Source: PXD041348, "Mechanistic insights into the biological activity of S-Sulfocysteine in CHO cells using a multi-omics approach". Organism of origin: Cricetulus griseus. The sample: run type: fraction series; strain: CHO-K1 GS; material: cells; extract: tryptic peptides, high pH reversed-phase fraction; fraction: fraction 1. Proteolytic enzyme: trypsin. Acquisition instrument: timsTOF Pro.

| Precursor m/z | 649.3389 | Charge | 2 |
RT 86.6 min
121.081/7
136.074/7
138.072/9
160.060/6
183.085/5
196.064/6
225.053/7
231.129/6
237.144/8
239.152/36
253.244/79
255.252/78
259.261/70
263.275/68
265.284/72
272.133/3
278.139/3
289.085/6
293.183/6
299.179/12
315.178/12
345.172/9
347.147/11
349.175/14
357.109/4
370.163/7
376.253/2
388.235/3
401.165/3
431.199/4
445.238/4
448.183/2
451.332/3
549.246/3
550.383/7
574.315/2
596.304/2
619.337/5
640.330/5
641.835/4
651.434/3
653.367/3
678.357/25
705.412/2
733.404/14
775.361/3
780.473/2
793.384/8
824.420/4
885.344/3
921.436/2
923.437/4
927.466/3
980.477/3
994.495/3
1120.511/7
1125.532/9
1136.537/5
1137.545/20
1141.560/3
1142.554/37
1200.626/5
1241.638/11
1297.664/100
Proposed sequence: (tmtpro)-AEDLFENR
Assignment confidence: probable, 90%
Lower-ranked matches: -
Formula: C50[13C]7H89N13[15N]2O19; Share of listed intensity explained: 19%; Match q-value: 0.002; Precursor neutral mass: 1296.663 Da
Assigned peaks:
y2-NH3: 272.133
b1: 376.253
precursor-H2O++: 640.330
y5: 678.357
a4: 705.412
b4: 733.404
y6-H2O: 775.361
y6: 793.384
precursor: 1297.664